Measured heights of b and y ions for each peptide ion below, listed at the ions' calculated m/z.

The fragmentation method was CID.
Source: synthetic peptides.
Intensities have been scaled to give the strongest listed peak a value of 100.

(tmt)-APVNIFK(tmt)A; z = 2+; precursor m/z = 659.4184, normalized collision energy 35
Mz=301.207 | int=42 | id=b1; Mz=398.260 | int=2 | id=b2; Mz=447.313 | int=13 | id=y2; Mz=497.328 | int=5 | id=b3; Mz=509.318 | int=6 | id=y7++; Mz=594.381 | int=27 | id=y3; Mz=611.371 | int=10 | id=b4; Mz=614.895 | int=54 | id=b7++; Mz=707.465 | int=8 | id=y4; Mz=724.456 | int=12 | id=b5;
Mz=821.508 | int=17 | id=y5; Mz=871.524 | int=7 | id=b6; Mz=920.577 | int=3 | id=y6; Mz=1017.629 | int=100 | id=y7

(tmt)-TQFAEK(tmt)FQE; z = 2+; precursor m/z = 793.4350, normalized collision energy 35
Mz=276.119 | int=1 | id=y2; Mz=331.218 | int=10 | id=b1; Mz=459.276 | int=14 | id=b2; Mz=582.345 | int=21 | id=b6++; Mz=606.345 | int=17 | id=b3; Mz=655.879 | int=47 | id=b7++; Mz=677.382 | int=16 | id=b4; Mz=719.908 | int=100 | id=b8++; Mz=780.445 | int=24 | id=y4; Mz=806.425 | int=19 | id=b5;
Mz=909.488 | int=13 | id=y5; Mz=980.525 | int=21 | id=y6; Mz=1127.593 | int=19 | id=y7; Mz=1163.682 | int=3 | id=b6; Mz=1255.652 | int=11 | id=y8; Mz=1310.751 | int=2 | id=b7

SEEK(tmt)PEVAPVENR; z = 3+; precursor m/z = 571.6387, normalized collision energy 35
Mz=175.119 | int=1 | id=y1; Mz=217.082 | int=4 | id=b2; Mz=289.162 | int=3 | id=y2; Mz=307.666 | int=14 | id=y5++; Mz=343.185 | int=6 | id=y6++; Mz=346.124 | int=2 | id=b3; Mz=352.195 | int=20 | id=b4++; Mz=400.721 | int=5 | id=b5++; Mz=418.204 | int=3 | id=y3; Mz=457.241 | int=1 | id=y8++;
Mz=465.243 | int=9 | id=b6++; Mz=505.767 | int=98 | id=y9++; Mz=514.777 | int=58 | id=b7++; Mz=517.273 | int=4 | id=y4; Mz=550.295 | int=100 | id=b8++; Mz=598.822 | int=2 | id=b9++; Mz=614.326 | int=51 | id=y5; Mz=648.356 | int=3 | id=b10++; Mz=684.396 | int=6 | id=y10++; Mz=685.363 | int=33 | id=y6;
Mz=703.382 | int=57 | id=b4; Mz=712.877 | int=3 | id=b11++; Mz=748.917 | int=6 | id=y11++; Mz=769.899 | int=3 | id=b12++; Mz=784.431 | int=9 | id=y7; Mz=913.474 | int=2 | id=y8; Mz=929.478 | int=1 | id=b6; Mz=1010.527 | int=14 | id=y9; Mz=1028.546 | int=1 | id=b7; Mz=1099.583 | int=4 | id=b8

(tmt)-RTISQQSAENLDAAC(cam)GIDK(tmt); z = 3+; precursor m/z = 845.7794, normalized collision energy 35
Mz=331.208 | int=2 | id=y4++; Mz=344.221 | int=2 | id=b4++; Mz=376.276 | int=33 | id=y1; Mz=386.271 | int=1 | id=b1; Mz=411.223 | int=3 | id=y5++; Mz=472.280 | int=3 | id=b6++; Mz=487.319 | int=1 | id=b2; Mz=491.303 | int=30 | id=y2; Mz=515.796 | int=5 | id=b7++; Mz=551.314 | int=6 | id=b8++;
Mz=596.316 | int=1 | id=y9++; Mz=600.403 | int=5 | id=b3; Mz=604.387 | int=10 | id=y3; Mz=615.836 | int=26 | id=b9++; Mz=661.408 | int=45 | id=y4; Mz=672.857 | int=26 | id=b10++; Mz=687.435 | int=1 | id=b4; Mz=729.399 | int=33 | id=b11++; Mz=786.913 | int=100 | id=b12++; Mz=796.893 | int=1 | id=y13++;
Mz=815.494 | int=8 | id=b5; Mz=821.439 | int=35 | id=y5; Mz=822.431 | int=64 | id=b13++; Mz=857.950 | int=27 | id=b14++; Mz=892.476 | int=34 | id=y6; Mz=924.952 | int=3 | id=y15++; Mz=937.965 | int=34 | id=b15++; Mz=943.552 | int=6 | id=b6; Mz=963.513 | int=43 | id=y7; Mz=966.476 | int=23 | id=b16++;
Mz=1023.018 | int=26 | id=b17++; Mz=1030.584 | int=2 | id=b7; Mz=1078.540 | int=22 | id=y8; Mz=1080.531 | int=38 | id=b18++; Mz=1101.621 | int=3 | id=b8; Mz=1191.624 | int=12 | id=y9; Mz=1230.664 | int=5 | id=b9; Mz=1305.667 | int=6 | id=y10; Mz=1344.707 | int=3 | id=b10; Mz=1434.710 | int=1 | id=y11;
Mz=1457.791 | int=2 | id=b11; Mz=1572.818 | int=3 | id=b12; Mz=1643.855 | int=1 | id=b13; Mz=1714.892 | int=2 | id=b14